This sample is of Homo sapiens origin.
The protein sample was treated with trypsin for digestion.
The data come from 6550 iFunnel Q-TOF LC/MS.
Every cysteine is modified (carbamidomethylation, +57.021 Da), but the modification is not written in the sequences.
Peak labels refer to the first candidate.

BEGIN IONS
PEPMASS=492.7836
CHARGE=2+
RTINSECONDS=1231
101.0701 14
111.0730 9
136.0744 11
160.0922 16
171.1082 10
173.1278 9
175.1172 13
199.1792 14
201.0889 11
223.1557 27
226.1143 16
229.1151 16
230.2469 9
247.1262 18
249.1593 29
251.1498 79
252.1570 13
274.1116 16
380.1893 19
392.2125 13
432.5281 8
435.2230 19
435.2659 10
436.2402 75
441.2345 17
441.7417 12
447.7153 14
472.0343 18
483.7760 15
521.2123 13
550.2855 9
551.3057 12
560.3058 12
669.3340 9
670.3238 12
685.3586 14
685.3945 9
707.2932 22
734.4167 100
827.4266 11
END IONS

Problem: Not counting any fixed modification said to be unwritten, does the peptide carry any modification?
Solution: No reportable modification.

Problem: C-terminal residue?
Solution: Arginine [R].

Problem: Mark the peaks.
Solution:
mz,ion
175.1172,y1
223.1557,a2
226.1143,b4 2+
251.1498,b2
380.1893,b3
435.2659,y3
436.2402,y7 2+
483.7760,precursor-H2O 2+
550.2855,b5
734.4167,y6

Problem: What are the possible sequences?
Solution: LHEAVFLR
How sure: almost certain, 99%

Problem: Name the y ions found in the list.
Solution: y1, y3, y6 and y7.

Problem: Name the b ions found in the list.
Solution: b2, b3, b4 and b5.

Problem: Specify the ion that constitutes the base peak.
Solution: The peak at m/z 734.4167 belongs to y6, i.e. the last 6 residues (EAVFLR), charge 1+.

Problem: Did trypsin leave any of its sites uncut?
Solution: Zero.